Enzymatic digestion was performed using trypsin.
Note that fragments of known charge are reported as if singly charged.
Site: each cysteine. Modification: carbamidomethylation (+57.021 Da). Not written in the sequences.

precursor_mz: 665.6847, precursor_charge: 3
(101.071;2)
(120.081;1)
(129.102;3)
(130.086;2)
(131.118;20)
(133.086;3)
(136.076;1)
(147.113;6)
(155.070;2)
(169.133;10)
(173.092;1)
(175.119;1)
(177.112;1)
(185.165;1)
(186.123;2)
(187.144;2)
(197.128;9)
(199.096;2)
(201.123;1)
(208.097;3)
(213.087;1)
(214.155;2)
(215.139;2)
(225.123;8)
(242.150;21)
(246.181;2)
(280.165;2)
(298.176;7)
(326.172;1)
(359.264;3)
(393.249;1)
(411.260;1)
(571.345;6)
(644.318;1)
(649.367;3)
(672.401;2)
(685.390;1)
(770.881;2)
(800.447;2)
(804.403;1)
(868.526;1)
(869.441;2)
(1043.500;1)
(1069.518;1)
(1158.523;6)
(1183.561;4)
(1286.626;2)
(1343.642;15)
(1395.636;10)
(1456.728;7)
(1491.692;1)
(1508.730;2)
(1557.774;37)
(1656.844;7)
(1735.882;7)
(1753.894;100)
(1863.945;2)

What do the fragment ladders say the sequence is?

The 3+ precursor at m/z 665.6847 corresponds to a neutral mass of 1994.032 Da.

y series, read from the C-terminus, beginning at water plus a proton (19.018):
y1 147.113: +128.095 = K
y2 246.181: +99.068 = V
y3 359.264: +113.083 = L/I
y5 571.345: +212.081 = tentatively D + P, order unknown
y6 685.390: +114.045 = N
y ion 1043.500: +358.110 = a gap, not read here
y ion 1158.523: +115.023 = D
y ion 1286.626: +128.103 = K
y ion 1343.642: +57.016 = G
y ion 1456.728: +113.086 = L/I
y ion 1557.774: +101.046 = T
y ion 1656.844: +99.070 = V
y ion 1753.894: +97.050 = P
From the final y ion to the whole peptide (MH+): 241.15 = tentatively L/I + Q, order unknown

Combined: (241.15 Da)PVTLGKD(358.110 Da)N(212.081 Da)LVK. These steps give only the mass of each gap. L stands for leucine or isoleucine, which have the same mass.

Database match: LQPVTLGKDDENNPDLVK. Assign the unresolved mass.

LQ weighs 241.143, for the gap of 241.15.
DEN weighs 358.112, for the gap of 358.110.
PD weighs 212.080, for the gap of 212.081.
Peptide mass: 1994.032 Da (calculated).

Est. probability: 99%
Labelled peaks:
y1: 147.113
y2: 246.181
y3: 359.264
y5: 571.345
y6: 685.390
y9: 1043.500
y10: 1158.523
y11: 1286.626
y12: 1343.642
y13: 1456.728
y14: 1557.774
y15: 1656.844
y16: 1753.894
b2: 242.150
y1-H2O: 129.102
y1-NH3: 130.086
y14-NH3++: 770.881
y16-H2O: 1735.882
y17-H2O: 1863.945
b2-NH3: 225.123
a2: 214.155
PV-CO internal: 169.133
GK internal: 186.123
TL-CO internal: 187.144
PV internal: 197.128
VT internal: 201.123
PD internal: 213.087
TL internal: 215.139
PVT-H2O internal: 280.165
PVT internal: 298.176
PDL internal: 326.172
PVTL internal: 411.260
immonium Q: 101.071